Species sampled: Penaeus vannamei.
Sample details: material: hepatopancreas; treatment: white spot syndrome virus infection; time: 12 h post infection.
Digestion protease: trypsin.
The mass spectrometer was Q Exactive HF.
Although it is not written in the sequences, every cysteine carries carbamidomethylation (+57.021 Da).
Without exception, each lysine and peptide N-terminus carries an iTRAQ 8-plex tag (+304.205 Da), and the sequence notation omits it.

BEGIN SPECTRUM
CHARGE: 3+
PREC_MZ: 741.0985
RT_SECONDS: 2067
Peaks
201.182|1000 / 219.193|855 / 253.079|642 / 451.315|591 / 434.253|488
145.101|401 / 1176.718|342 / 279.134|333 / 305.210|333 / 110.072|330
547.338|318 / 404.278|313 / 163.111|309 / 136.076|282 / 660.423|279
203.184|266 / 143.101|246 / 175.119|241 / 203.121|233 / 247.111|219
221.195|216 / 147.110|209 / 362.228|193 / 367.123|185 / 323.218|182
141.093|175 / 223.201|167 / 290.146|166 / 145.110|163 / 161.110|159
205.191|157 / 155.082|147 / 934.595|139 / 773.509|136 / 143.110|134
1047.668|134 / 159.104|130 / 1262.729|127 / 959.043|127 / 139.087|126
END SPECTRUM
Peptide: ELLLERRTALLEM[Oxidation]SAR
Match confidence: long shot
Alternative assignments: VYIDKDADLEK [long shot]
More than one sequence is compatible with the scan.
Ions assigned (best match): y1 (175.119); b1 (434.253); b2 (547.338); b3 (660.423); b4 (773.509); whole tag (305.210)